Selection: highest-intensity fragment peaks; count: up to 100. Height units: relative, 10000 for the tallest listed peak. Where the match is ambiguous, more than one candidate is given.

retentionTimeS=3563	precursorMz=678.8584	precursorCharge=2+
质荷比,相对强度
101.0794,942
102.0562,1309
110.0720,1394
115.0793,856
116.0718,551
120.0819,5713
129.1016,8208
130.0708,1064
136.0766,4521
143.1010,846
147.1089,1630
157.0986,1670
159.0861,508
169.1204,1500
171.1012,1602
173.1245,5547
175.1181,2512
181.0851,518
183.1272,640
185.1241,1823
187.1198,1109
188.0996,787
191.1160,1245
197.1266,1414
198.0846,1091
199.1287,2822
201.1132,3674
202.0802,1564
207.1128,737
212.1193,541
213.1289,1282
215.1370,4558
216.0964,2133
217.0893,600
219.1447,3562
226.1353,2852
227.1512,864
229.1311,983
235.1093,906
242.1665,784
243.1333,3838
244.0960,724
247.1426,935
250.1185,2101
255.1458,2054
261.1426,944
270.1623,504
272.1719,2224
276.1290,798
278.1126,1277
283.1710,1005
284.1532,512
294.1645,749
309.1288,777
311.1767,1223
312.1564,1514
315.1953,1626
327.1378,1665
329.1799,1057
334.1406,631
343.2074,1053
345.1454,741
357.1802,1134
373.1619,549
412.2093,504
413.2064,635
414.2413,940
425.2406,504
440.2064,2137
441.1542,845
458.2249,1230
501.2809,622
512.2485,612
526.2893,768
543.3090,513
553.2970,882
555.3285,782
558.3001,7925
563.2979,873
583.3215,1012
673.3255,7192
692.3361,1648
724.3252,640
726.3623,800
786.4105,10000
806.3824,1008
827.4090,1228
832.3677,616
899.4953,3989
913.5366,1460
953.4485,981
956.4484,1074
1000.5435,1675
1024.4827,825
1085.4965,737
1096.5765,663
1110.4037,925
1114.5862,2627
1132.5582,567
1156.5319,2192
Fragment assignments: 102.0562 = imm(E), 175.1181 = y1, 215.1370 = a2, 216.0964 = int GSA, 243.1333 = b2, 255.1458 = y2-NH3, 272.1719 = y2, 329.1799 = a3, 343.2074 = y3, 357.1802 = b3, 414.2413 = y4, 458.2249 = b4, 501.2809 = y5, 553.2970 = b5-H2O, 558.3001 = y6, 673.3255 = y7, 786.4105 = y8, 899.4953 = y9, 1000.5435 = y10, 1096.5765 = y11-H2O, 1114.5862 = y11
Top hit: LENTLLDGSAAPR (very strong, 99%)
Modifications: none
Formula: C57H97N17O21
Theoretical neutral mass: 1355.7045 Da
Matched intensity: 35%
Cleavages seen: 11 of 12
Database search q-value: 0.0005

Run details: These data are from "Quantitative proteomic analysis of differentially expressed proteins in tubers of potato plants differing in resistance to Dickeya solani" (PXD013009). Organism: Solanum tuberosum. The study compares tuber proteomes of potato cultivars and diploid Solanum hybrid clones that are highly resistant or susceptible to the soft-rot bacterium Dickeya solani. Tubers were wounded and inoculated with bacteria, mock-inoculated with water, or left intact, and sampled 8 hours later for label-free proteomics. Recorded for this sample: material: tuber tissue. Peptides were produced with trypsin as the protease. The peptides were measured on Q Exactive.